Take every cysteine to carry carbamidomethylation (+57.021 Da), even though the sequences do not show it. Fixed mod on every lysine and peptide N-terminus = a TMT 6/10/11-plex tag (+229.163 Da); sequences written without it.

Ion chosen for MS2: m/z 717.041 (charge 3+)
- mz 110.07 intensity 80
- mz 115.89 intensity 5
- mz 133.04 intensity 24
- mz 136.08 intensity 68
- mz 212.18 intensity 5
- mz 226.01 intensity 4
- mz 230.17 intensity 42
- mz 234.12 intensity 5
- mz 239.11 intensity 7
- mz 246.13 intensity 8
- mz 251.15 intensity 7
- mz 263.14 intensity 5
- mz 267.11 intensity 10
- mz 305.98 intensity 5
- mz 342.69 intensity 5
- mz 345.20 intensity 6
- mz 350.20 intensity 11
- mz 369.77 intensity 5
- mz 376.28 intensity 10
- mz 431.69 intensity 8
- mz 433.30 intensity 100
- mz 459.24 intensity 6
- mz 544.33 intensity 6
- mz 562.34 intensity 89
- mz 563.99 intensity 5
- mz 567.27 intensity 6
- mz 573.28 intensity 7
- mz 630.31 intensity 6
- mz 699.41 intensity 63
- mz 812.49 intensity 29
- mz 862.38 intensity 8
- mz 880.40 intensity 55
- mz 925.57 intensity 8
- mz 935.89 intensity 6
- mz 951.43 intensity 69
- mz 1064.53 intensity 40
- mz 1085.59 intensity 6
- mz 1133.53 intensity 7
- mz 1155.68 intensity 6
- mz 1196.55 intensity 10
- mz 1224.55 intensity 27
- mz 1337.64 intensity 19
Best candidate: DNNGSYALCLLHEGK (99%)
Theoretical neutral mass: 2148.1039 Da
Share of listed intensity explained: 91%
Bond coverage: 13 of 14
Protein match: Tyrosine-protein kinase SYK (SYK, P43405)
Species: Homo sapiens
Matched peaks:
- mz 110.07 intensity 80 "imm H"
- mz 115.89 intensity 5 "?"
- mz 133.04 intensity 24 "imm C(cam)"
- mz 136.08 intensity 68 "imm Y"
- mz 212.18 intensity 5 "?"
- mz 226.01 intensity 4 "?"
- mz 230.17 intensity 42 "whole tag"
- mz 234.12 intensity 5 "?"
- mz 239.11 intensity 7 "internal HE-CO"
- mz 246.13 intensity 8 "?"
- mz 251.15 intensity 7 "internal LH"
- mz 263.14 intensity 5 "?"
- mz 267.11 intensity 10 "internal HE"
- mz 305.98 intensity 5 "?"
- mz 342.69 intensity 5 "?"
- mz 345.20 intensity 6 "b1"
- mz 350.20 intensity 11 "y4++"
- mz 369.77 intensity 5 "?"
- mz 376.28 intensity 10 "y1"
- mz 431.69 intensity 8 "?"
- mz 433.30 intensity 100 "y2"
- mz 459.24 intensity 6 "b2"
- mz 544.33 intensity 6 "y3-H2O"
- mz 562.34 intensity 89 "y3"
- mz 563.99 intensity 5 "?"
- mz 567.27 intensity 6 "?"
- mz 573.28 intensity 7 "b3"
- mz 630.31 intensity 6 "b4"
- mz 699.41 intensity 63 "y4"
- mz 812.49 intensity 29 "y5"
- mz 862.38 intensity 8 "b6-H2O"
- mz 880.40 intensity 55 "b6"
- mz 925.57 intensity 8 "y6"
- mz 935.89 intensity 6 "?"
- mz 951.43 intensity 69 "b7"
- mz 1064.53 intensity 40 "b8"
- mz 1085.59 intensity 6 "y7"
- mz 1133.53 intensity 7 "?"
- mz 1155.68 intensity 6 "?"
- mz 1196.55 intensity 10 "a9"
- mz 1224.55 intensity 27 "b9"
- mz 1337.64 intensity 19 "b10"

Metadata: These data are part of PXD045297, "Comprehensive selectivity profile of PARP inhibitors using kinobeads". The sample was sourced from Homo sapiens. Sample conditions: material: lysate mix of HEK293, K-562, HepG2 cells and placenta; method: kinobeads pull-down, TMT labelled. The peptides result from digestion with trypsin.